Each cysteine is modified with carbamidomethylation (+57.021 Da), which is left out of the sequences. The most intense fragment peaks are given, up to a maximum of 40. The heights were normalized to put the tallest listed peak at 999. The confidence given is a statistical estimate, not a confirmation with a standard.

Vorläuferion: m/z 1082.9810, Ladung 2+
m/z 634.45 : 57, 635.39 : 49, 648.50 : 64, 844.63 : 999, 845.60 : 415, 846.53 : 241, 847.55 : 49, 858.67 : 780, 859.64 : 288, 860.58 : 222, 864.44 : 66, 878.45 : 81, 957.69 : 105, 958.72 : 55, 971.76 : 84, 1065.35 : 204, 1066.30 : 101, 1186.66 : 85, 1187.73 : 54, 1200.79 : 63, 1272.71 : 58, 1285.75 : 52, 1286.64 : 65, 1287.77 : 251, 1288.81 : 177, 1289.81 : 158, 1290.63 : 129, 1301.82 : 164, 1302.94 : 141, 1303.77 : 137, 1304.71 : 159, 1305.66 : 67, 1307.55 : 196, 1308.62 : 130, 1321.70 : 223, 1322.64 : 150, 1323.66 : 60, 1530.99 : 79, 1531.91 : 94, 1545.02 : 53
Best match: no peptide assigned
Observed mass: 2163.947 Da

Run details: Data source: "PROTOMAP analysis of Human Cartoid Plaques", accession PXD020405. Derived from Homo sapiens. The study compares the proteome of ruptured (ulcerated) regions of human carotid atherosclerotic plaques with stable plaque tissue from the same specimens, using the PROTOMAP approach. Proteins were proteolysed with trypsin. Precursor fragmentation: CID. Low-resolution MS/MS; allow 0.5 m/z on fragment masses.